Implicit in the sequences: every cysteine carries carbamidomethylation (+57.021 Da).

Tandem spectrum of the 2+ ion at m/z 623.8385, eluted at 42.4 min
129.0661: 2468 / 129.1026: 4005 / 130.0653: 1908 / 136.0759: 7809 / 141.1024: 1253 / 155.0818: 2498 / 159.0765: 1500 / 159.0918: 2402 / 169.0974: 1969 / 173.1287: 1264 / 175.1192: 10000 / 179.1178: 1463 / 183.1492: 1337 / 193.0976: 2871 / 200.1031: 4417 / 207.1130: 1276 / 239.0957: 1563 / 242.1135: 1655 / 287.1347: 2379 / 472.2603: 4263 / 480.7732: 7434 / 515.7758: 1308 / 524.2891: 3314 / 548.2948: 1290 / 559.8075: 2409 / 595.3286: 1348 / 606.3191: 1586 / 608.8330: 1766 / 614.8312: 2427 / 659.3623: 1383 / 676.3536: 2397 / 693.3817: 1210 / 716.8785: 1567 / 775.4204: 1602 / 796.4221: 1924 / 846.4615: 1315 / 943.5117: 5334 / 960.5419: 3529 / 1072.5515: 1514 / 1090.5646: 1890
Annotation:
ion	m/z
y1 +R	175.12
y5	693.38
y8 +PAV	960.54
y8^2	480.77
y9^2 +S	524.29
y10^2 +A	559.81
y11^2 +A	595.33
b2 +GA	129.07
b3 +A	200.10
b4 +S	287.13
b11	1072.55
y4-NH3	548.29
y5-NH3	676.35
y6-NH3	775.42
y7-NH3	846.46
y8-NH3	943.51
y8-NH3^2	472.26
y9-NH3^2	515.78
prec-H2O^2	614.83
internal PA-CO	141.10
internal AS	159.08
internal PA	169.10
ID: GAASPAVQSFRR, probability 99%
Elemental formula: C53H87N19O16; Precursor error: +3.7 ppm; Share of listed intensity explained: 62%; Cleavages seen: 6 of 11; From protein: Gamma-crystallin S (CRYGS, P22914); Position in protein: 164-175; Taxon: Homo sapiens; Neutral mass: 1245.662 Da; Cleavage: one end was not made by the enzyme; Order not shown by the fragments: P5-V7, Q8-R11

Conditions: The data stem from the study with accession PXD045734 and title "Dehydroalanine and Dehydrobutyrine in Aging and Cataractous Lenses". This sample is of Homo sapiens origin. Sample details: material: lens fiber cells; extract: urea-insoluble fraction; lens region: inner nucleus. The protease used was trypsin. Spectra were recorded on Q Exactive using HCD fragmentation.